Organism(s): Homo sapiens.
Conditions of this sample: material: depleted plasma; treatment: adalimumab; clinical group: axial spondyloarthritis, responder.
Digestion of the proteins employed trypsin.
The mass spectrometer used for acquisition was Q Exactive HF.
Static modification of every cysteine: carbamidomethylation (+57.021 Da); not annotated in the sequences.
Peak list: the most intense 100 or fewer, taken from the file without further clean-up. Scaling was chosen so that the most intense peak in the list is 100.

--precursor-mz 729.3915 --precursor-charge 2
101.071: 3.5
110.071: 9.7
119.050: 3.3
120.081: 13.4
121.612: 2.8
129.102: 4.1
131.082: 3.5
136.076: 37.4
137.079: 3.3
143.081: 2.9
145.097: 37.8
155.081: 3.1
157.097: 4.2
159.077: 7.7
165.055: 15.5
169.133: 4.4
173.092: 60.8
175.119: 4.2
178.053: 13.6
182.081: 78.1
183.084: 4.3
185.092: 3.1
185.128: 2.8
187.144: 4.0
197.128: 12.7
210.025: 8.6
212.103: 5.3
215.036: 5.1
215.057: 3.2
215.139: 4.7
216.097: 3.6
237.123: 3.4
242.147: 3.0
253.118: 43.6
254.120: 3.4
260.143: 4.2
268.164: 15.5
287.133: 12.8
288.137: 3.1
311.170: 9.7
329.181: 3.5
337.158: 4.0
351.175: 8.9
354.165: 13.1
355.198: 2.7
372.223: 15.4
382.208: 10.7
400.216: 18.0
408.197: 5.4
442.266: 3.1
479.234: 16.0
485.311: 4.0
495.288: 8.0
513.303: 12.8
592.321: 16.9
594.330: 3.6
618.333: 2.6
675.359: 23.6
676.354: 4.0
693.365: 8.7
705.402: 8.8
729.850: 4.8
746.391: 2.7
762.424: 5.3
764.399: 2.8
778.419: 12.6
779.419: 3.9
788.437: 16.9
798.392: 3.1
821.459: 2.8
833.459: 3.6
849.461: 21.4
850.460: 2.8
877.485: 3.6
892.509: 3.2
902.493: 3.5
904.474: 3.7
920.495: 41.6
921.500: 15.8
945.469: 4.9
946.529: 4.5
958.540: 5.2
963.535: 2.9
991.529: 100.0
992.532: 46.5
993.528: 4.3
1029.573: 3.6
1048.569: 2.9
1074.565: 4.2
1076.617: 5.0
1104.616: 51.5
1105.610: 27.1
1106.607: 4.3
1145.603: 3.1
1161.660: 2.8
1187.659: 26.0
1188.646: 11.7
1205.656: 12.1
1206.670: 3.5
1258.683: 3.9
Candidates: {"ASAGLLGAHAAAITAY": 0.99}
Mods: none | Elemental formula: C65H104N18O20 | Error: +0.7 ppm | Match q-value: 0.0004 | Termini: one end was not made by the enzyme | Order not fixed by the main ion series: A1-S2, A3-G4, G7-H9
Annotation: 182.081 y1, 253.118 y2, 354.165 y3, 945.469 y10, 159.077 b2, 287.133 b4, 400.216 b5, 513.303 b6, 778.419 b9, 849.461 b10, 920.495 b11, 991.529 b12, 1104.616 b13, 1205.656 b14, 212.103 b3-H2O, 382.208 b5-H2O, 495.288 b6-H2O, 902.493 b11-H2O, 1187.659 b14-H2O, 594.330 b14-H2O^2+, 1258.683 b15-H2O, 131.082 a2, 372.223 a5, 485.311 a6, 821.459 a10, 963.535 a12, 1076.617 a13, 143.081 int(AA), 145.097 int(TA-CO), 155.081 int(TA-H2O), 173.092 int(TA), 185.128 int(AI), 187.144 int(IT-CO), 197.128 int(IT-H2O), 215.139 int(IT), 216.097 int(SAG), 329.181 int(SAGL), 351.175 int(AHAA), 110.071 immonium H, 136.076 immonium Y, 137.079 immonium Y isotope, 183.084 y1 isotope, 254.120 y2 isotope, 288.137 b4 isotope, 779.419 b9 isotope, 850.460 b10 isotope, 921.500 b11 isotope, 992.532 b12 isotope, 993.528 b12 2nd isotope, 1105.610 b13 isotope, 1106.607 b13 2nd isotope